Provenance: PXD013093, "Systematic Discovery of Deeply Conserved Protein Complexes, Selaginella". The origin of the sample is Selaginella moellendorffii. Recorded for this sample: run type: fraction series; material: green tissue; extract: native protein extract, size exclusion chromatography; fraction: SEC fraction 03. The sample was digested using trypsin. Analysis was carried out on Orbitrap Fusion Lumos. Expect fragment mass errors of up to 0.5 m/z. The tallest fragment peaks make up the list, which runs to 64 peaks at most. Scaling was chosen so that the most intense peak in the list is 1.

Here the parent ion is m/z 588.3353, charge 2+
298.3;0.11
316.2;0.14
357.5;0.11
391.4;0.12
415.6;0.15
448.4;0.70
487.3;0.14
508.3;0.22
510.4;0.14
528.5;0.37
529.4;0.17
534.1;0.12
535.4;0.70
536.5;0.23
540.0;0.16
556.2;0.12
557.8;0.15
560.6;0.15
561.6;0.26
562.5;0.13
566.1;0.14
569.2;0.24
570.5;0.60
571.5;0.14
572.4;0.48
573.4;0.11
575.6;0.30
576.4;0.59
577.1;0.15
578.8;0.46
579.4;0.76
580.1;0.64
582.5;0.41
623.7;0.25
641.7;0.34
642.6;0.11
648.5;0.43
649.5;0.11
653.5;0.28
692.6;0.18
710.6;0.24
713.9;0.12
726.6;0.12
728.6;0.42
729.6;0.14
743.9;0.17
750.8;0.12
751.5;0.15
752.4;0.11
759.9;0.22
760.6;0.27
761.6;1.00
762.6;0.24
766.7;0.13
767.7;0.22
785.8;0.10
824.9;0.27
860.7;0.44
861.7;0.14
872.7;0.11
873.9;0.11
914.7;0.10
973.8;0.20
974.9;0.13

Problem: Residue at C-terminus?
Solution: Arginine, R.

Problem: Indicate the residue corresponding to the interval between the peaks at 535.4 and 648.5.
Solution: The residue mass of leucine or isoleucine (L/I) is 113.1, which matches the gap of 113.1.

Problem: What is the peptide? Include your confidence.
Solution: TTIVILSGSER
P(correct): 0.99

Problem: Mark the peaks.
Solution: 391.4 (y3) | 448.4 (y4) | 535.4 (y5) | 648.5 (y6) | 761.6 (y7) | 860.7 (y8) | 973.8 (y9) | 316.2 (b3) | 528.5 (b5) | 641.7 (b6) | 728.6 (b7) | 872.7 (b9) | 298.3 (b3-H2O) | 510.4 (b5-H2O) | 623.7 (b6-H2O) | 710.6 (b7-H2O) | 767.7 (b8-H2O) | 579.4 (prec-H2O 2+) | 529.4 (b5 13C) | 536.5 (y5 13C) | 642.6 (b6 13C) | 649.5 (y6 13C) | 729.6 (b7 13C) | 762.6 (y7 13C) | 861.7 (y8 13C) | 974.9 (y9 13C)

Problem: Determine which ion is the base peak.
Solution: The annotation at m/z 761.6 is y7, which stands for the last 7 residues (ILSGSER), charge 1+.

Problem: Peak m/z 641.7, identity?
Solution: m/z 641.7 corresponds to b6, i.e. the first 6 residues (TTIVIL), charge 1+.

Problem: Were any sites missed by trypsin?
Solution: None.